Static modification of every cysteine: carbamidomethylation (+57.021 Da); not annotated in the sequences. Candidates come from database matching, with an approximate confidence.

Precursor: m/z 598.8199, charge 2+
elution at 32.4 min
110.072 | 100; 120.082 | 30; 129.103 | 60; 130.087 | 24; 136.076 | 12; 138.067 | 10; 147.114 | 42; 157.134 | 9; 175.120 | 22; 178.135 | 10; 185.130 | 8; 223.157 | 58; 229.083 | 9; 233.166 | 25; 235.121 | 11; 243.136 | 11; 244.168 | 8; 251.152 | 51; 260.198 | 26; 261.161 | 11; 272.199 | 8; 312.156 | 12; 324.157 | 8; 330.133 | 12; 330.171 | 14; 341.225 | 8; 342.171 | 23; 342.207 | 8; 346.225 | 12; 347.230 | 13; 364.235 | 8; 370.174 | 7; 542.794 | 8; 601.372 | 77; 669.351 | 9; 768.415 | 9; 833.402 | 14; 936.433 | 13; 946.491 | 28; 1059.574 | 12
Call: HLINQEDSLK
Est. probability: 0.99
Close rivals: -
Modifications: none
Formula: C51H85N15O18
Share of listed intensity explained: 53%
Bonds covered: 6 of 9
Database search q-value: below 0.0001
From protein: Amino acid transporter transmembrane domain-containing protein (CAALFM_C305460WA, A0A1D8PKB2)
Organism: Candida albicans
Observed mass: 1195.625 Da
Fragment matches: 110.07 is immonium H; 129.10 is y1-H2O; 130.09 is y1-NH3; 147.11 is y1; 223.16 is a2; 251.15 is b2; 260.20 is y2; 346.23 is b3-H2O; 347.23 is y3; 364.24 is b3; 833.40 is y7; 946.49 is y8; 1059.57 is y9

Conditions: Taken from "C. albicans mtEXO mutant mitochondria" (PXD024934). The analysed material came from Candida albicans. The sample: material: isolated mitochondria; extract: FASP trypsin digest. The protease used was trypsin. Instrument used: LTQ Orbitrap Elite. Fragmentation used: HCD.